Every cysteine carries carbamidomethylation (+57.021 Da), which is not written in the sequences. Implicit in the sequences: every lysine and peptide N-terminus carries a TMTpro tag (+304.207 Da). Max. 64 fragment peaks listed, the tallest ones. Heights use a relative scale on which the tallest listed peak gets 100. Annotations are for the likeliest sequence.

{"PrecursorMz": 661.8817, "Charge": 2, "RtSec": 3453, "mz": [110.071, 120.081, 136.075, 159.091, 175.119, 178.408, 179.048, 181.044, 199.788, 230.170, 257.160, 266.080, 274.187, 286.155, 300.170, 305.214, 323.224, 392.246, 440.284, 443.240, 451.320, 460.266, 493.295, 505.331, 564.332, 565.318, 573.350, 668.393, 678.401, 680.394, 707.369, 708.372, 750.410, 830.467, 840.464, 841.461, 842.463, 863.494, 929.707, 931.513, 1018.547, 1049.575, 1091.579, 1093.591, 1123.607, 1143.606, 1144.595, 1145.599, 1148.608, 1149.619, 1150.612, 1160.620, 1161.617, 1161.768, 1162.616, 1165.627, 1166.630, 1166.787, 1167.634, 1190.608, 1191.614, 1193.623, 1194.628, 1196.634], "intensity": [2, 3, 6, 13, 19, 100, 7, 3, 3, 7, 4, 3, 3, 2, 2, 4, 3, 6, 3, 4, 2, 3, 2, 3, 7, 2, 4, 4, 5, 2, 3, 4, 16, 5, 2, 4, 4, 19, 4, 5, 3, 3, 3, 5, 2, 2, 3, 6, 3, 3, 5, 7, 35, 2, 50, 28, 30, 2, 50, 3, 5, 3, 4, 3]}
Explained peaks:
Imm-W 159.091
y1 175.119
y2-NH3 257.160
y2 274.187
tag ion 305.214
b1 392.246
y3-NH3 443.240
y3 460.266
b2 493.295
b3 564.332
y4 573.350
b4 750.410
y6 830.467
b5 863.494
y7 931.513
b6 1049.575
Best match: STAWLWVR (0.99)
Mods: only the fixed ones; Molecular formula: C57[13C]7H96N14[15N]2O14; Calculated monoisotopic mass: 1321.7467 Da; Precursor mass error: +1.6 ppm; Cleavages seen: 7 of 7; Taxon: Homo sapiens; Neutral mass: 1321.749 Da

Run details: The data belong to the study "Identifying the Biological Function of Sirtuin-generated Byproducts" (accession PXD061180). Derived from Homo sapiens. Sample details: strain: HCT116; material: cell lysate; extract: soluble fraction after 48-58 °C heat gradient; multiplexed treatments: water control, O-acetyl-ADP-ribose, ADP-ribose, nicotinamide, NAD, AMP (1 mM each). Proteins were cut into peptides with trypsin. Fragmentation was carried out by HCD, with Orbitrap Fusion Lumos as the instrument.